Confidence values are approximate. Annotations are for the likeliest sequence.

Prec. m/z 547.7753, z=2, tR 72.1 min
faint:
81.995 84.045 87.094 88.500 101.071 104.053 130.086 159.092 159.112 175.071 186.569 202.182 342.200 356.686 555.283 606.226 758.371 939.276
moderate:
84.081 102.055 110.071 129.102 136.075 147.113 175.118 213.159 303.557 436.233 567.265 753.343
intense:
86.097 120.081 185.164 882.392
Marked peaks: 84.045 imm E-H2O; 86.097 imm L/I; 102.055 imm E; 104.053 imm M; 120.081 imm F; 159.092 imm W; 175.118 y1; 185.164 a2; 213.159 b2; 342.200 b3; 436.233 y3; 567.265 y4; 753.343 y5; 882.392 y6
Candidate: VLEWMFNR (high)
PTMs: none; Protein's organism: Bos taurus; Measured neutral mass: 1093.536 Da

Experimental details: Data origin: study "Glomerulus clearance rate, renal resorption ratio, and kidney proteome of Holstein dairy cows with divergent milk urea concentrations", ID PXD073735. Species sampled: Bos taurus. Experimental condition: strain: German Holstein; material: kidney cortex and medulla; medium: total mixed ration, 15% crude protein. Digestion was done with trypsin. Instrument used: Q Exactive HF.